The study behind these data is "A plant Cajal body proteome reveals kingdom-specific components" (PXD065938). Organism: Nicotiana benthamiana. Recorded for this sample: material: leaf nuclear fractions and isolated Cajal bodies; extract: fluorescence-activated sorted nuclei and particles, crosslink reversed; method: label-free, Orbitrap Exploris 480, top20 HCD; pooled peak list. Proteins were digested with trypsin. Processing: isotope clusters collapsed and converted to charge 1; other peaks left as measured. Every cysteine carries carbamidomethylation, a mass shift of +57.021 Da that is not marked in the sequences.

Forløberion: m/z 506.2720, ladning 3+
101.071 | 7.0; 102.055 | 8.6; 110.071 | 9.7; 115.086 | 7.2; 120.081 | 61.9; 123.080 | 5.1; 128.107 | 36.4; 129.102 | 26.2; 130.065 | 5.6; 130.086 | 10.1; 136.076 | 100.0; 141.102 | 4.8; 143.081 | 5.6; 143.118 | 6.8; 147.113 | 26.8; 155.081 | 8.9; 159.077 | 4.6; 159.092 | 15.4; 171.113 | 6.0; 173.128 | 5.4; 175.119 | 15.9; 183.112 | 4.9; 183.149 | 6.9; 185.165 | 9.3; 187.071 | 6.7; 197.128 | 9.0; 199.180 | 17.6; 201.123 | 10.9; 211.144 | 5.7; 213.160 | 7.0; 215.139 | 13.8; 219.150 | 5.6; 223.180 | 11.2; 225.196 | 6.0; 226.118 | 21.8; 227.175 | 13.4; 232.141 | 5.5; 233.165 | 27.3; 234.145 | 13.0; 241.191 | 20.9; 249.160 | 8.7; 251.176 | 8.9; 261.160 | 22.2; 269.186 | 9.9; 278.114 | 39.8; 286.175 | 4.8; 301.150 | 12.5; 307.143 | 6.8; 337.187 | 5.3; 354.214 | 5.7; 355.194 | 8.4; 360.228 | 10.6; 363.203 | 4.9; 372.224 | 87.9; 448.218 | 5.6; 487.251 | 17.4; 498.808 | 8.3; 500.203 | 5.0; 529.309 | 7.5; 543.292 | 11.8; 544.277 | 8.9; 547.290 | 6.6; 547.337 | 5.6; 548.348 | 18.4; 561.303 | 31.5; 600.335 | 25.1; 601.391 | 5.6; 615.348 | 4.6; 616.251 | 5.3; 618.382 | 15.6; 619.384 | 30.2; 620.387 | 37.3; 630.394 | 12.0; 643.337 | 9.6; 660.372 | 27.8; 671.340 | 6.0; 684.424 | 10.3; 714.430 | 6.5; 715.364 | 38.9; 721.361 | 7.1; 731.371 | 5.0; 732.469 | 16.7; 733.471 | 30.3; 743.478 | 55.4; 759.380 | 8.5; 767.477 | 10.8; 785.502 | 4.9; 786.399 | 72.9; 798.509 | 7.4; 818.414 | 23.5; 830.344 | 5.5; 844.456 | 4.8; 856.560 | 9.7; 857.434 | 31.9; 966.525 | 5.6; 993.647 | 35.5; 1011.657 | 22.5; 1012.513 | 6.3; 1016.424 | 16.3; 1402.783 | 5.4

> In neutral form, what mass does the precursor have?
(m/z − 1.00728) × 3 = 1515.794 Da.

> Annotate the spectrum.
147.113 [y1 +K] | 372.224 [y3 +PQ] | 487.251 [y4 +D] | 600.335 [y5 +L] | 715.364 [y6 +D] | 786.399 [y7 +A] | 857.434 [y8 +A] | 261.160 [b2 +IF] | 360.228 [b3 +V] | 561.303 [b5 +SN] | 660.372 [b6 +V] | 129.102 [y1-H2O] | 130.086 [y1-NH3] | 354.214 [y3-H2O] | 355.194 [y3-NH3] | 543.292 [b5-H2O] | 544.277 [b5-NH3] | 233.165 [a2] | 301.150 [VSN internal] | 448.218 [FVSN internal] | 101.071 [imm. Q] | 120.081 [imm. F]

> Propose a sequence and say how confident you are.
IFVSNVAADLDPQK (99%)

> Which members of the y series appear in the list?
y1, y3, y4, y5, y6, y7 and y8.

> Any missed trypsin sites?
Missed cleavages: none.

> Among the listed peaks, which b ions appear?
b2, b3, b5 and b6.